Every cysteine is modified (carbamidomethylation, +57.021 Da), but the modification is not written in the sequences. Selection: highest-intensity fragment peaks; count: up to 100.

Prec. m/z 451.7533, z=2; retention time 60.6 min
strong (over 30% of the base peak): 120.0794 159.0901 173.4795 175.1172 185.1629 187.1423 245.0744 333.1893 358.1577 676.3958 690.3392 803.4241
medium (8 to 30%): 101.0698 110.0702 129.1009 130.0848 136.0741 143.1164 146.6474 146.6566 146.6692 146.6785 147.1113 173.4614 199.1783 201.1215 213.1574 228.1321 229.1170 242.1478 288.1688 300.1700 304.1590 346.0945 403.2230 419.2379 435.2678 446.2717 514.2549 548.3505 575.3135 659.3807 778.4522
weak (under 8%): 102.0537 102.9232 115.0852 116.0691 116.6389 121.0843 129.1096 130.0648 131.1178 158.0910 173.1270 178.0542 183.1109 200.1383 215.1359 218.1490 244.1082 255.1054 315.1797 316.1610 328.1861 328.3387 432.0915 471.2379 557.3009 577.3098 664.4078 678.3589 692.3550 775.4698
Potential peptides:
  VIDELWK, probability 0.99
Molecular formula: C43H67N9O12; Calculated mass: 901.4909 Da; Precursor mass error: +1.2 ppm; Matched intensity: 44%; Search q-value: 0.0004; Observed mass: 901.492 Da; Residues whose order the peaks leave open: none
Fragment annotation: immonium E at 102.0537, y1-H2O at 129.1009, y1-NH3 at 130.0848, y1 at 147.1113, immonium W at 159.0901, a2 at 185.1629, b2 at 213.1574, y2-H2O at 315.1797, y2-NH3 at 316.1610, b3 at 328.1861, y2 at 333.1893, internal-IDE at 358.1577, y3 at 446.2717, internal-IDEL at 471.2379, y4-H2O at 557.3009, y4 at 575.3135, y5 at 690.3392, y6 at 803.4241

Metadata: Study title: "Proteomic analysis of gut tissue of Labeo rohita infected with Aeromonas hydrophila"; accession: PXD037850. Sample from Labeo rohita. Recorded for this sample: material: intestine tissue; treatment: vehicle (PBS injection); time: 48 hours post infection. Proteins were subjected to digestion with trypsin. Mass spectrometer Orbitrap Fusion, fragmentation HCD.